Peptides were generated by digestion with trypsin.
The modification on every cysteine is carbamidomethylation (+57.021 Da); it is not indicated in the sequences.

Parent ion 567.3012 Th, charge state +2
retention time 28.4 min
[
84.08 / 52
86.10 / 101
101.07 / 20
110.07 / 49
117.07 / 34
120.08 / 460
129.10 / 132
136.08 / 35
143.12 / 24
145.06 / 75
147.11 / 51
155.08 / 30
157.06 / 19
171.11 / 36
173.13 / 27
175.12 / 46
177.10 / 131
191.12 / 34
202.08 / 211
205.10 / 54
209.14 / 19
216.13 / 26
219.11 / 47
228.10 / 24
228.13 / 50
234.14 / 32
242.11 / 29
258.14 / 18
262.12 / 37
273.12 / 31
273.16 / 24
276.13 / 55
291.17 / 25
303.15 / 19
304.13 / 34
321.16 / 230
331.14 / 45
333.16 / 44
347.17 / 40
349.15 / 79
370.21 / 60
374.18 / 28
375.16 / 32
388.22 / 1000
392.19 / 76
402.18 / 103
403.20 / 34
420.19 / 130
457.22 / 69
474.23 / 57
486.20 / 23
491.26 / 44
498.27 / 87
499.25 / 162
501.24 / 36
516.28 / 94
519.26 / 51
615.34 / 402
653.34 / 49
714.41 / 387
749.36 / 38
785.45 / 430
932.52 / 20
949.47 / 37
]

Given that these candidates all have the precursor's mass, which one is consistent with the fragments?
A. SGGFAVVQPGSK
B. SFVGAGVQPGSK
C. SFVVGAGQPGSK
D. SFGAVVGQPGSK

Choice A (SGGFAVVQPGSK). b and y ions matched in the spectrum: 14 for A, 7 for B, 5 for C and 5 for D.

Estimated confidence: confident, 99%
Assigned peaks:
- y1, 147.11
- y2, 234.14
- y3, 291.17
- y4, 388.22
- y5, 516.28
- y6, 615.34
- y7, 714.41
- y8, 785.45
- y9, 932.52
- b2, 145.06
- b3, 202.08
- b4, 349.15
- b5, 420.19
- b6, 519.26
- y1-H2O, 129.10
- y2-H2O, 216.13
- y3-H2O, 273.16
- y4-H2O, 370.21
- y5-H2O, 498.27
- y5-NH3, 499.25
- b4-H2O, 331.14
- b5-H2O, 402.18
- b6-H2O, 501.24
- a2, 117.07
- a4, 321.16
- a5, 392.19
- a6, 491.26
- internal AV-CO, 143.12
- internal PG, 155.08
- internal AV, 171.11
- internal GF-CO, 177.10
- internal FA-CO, 191.12
- internal GF, 205.10
- internal FA, 219.11
- internal VQ, 228.13
- internal PGS, 242.11
- internal GGF, 262.12
- internal GFA, 276.13
- internal GGFA, 333.16
- K-NH3 immonium, 84.08
- Q immonium, 101.07
- F immonium, 120.08